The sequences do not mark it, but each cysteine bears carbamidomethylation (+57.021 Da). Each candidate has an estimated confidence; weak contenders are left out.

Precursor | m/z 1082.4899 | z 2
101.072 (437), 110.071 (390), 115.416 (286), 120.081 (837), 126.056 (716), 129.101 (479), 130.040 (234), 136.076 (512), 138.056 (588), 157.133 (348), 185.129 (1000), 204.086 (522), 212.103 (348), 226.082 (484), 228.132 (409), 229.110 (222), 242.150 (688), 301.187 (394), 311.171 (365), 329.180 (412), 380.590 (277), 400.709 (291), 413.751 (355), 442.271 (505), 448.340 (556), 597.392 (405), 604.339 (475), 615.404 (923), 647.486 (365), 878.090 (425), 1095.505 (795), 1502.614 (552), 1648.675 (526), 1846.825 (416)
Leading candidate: IQSWFDEYNDFDFGVGPK
Posterior probability: 90%
Lower-ranked matches: -
Modifications: none | Elemental formula: C102H134N22O31 | Calculated monoisotopic mass: 2162.9585 Da | Precursor mass error: +3.1 ppm | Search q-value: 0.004 | From protein: Cysteine-rich secretory protein 3 (CRISP3, P54108) | Position in protein: 113-130 | Protein's organism: Homo sapiens | Termini: one end was not made by the enzyme
Labelled peaks:
immonium F: 120.08
y10: 1095.51
b2: 242.15
y13: 1502.61
immonium Y: 136.08
y1-H2O: 129.10
y6: 604.34
immonium Q: 101.07
b3: 329.18
y3: 301.19
b3-H2O: 311.17

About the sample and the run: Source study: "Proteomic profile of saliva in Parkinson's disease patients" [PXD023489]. Organism of origin: Homo sapiens. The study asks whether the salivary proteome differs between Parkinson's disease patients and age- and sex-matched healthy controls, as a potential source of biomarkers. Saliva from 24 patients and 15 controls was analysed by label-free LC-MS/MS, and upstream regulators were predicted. Conditions of this sample: material: saliva. The sample was digested using trypsin. MS used: Q Exactive.